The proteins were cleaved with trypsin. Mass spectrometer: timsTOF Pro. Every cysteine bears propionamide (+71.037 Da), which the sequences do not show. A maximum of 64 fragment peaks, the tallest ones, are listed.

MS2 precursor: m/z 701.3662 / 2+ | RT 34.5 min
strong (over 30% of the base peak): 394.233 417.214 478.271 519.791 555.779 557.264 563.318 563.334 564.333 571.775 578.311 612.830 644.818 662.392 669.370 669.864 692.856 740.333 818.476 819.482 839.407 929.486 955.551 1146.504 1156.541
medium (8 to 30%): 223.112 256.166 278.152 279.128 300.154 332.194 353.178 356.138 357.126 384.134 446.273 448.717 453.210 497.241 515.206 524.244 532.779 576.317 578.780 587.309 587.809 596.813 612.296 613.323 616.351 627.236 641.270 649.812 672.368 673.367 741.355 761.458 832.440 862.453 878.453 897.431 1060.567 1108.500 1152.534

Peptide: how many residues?
Its length is 13 residues.

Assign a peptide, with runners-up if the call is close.
IDAM(ox)HGVVGPYVK (confidence 99%)

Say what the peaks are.
256.17,internal-GVV
300.15,b3
356.14,internal-AM(ox)H
417.21,internal-VGPY
448.72,b9²⁺
478.27,y9²⁺
497.24,b10²⁺
563.32,y5
578.78,b11²⁺
587.31,y11²⁺
641.27,b6
644.82,y12²⁺
662.39,y6
692.86,parent-NH3²⁺
740.33,b7
761.46,y7
818.48,y8
839.41,b8
929.49,b10-CH4SO
955.55,y9
1156.54,b11